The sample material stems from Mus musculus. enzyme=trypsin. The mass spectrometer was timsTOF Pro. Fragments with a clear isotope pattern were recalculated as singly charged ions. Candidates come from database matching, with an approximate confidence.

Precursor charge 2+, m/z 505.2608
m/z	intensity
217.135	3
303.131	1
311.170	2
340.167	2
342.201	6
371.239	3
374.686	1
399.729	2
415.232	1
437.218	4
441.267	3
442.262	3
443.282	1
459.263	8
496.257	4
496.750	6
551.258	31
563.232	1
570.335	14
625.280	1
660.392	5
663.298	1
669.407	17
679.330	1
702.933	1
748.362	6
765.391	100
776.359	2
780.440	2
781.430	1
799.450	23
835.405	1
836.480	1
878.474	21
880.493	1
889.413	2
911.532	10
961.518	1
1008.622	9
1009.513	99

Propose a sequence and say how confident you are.
MIK(+86.04)NFDR (90%)

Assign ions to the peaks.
{"y3": 437.218, "y4": 551.258, "y5": 765.391, "y6": 878.474, "b3": 459.263, "b6": 835.405, "y5-NH3": 748.362, "y5-NH3²⁺": 374.686, "a2": 217.135, "p-H2O²⁺": 496.257, "p-NH3²⁺": 496.750, "p": 1009.513}

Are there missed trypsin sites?
No.